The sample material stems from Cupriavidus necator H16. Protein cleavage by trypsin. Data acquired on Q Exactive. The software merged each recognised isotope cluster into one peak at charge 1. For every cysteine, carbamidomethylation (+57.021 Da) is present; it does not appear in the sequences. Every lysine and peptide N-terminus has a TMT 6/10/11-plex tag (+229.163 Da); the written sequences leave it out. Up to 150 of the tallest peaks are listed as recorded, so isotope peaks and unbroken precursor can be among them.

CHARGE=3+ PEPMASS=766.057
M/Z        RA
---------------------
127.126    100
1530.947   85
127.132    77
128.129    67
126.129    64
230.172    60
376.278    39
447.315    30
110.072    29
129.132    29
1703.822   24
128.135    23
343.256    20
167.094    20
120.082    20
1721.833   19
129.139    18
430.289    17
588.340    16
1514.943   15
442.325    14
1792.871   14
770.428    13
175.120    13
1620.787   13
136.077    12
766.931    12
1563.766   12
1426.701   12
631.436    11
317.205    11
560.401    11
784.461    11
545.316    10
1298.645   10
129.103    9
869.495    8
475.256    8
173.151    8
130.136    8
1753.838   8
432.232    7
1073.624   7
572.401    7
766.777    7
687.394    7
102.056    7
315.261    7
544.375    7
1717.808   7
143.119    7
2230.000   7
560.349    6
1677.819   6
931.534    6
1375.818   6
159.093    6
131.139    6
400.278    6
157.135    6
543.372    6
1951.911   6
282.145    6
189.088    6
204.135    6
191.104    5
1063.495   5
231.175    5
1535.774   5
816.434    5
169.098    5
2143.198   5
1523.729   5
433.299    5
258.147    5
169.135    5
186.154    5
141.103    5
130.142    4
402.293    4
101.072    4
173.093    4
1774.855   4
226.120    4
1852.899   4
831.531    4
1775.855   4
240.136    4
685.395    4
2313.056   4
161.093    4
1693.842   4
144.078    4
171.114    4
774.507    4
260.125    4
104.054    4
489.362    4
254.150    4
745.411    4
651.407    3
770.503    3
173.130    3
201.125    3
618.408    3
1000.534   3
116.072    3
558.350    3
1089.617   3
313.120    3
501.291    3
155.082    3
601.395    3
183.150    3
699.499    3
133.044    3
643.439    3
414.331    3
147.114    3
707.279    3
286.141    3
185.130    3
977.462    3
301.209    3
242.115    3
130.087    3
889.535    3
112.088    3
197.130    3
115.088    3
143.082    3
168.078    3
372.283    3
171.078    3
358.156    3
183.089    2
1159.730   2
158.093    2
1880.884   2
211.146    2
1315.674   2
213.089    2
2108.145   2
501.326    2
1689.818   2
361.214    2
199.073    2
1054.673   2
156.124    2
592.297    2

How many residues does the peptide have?
Its length is 19 residues.

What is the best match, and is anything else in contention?
- MNIPVFHDDQHGTAIISTA	secure

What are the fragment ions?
[(127.126, "tag reporter"), (127.132, "tag reporter"), (128.129, "tag reporter"), (126.129, "tag reporter"), (230.172, "whole tag"), (110.072, "Imm-H"), (129.132, "tag reporter"), (1703.822, "b_13-H2O"), (128.135, "tag reporter"), (120.082, "Imm-F"), (1721.833, "b_13"), (129.139, "tag reporter"), (588.340, "b_3"), (1792.871, "b_14"), (1620.787, "b_12"), (1563.766, "b_11"), (1426.701, "b_10"), (784.461, "b_5"), (1298.645, "b_9"), (475.256, "b_2"), (130.136, "tag reporter"), (560.349, "a_3"), (931.534, "b_6"), (131.139, "tag reporter"), (191.104, "y_2"), (231.175, "whole tag isotope"), (1535.774, "a_11"), (130.142, "tag reporter"), (101.072, "Imm-Q"), (173.093, "y_2-H2O"), (1774.855, "b_14-H2O"), (1775.855, "b_14-H2O isotope"), (685.395, "b_4"), (1693.842, "a_13"), (260.125, "y_3-H2O"), (104.054, "Imm-M"), (361.214, "b_1")]

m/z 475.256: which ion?
That peak, m/z 475.256, is b_2: the first 2 residues (MN), charge 1+.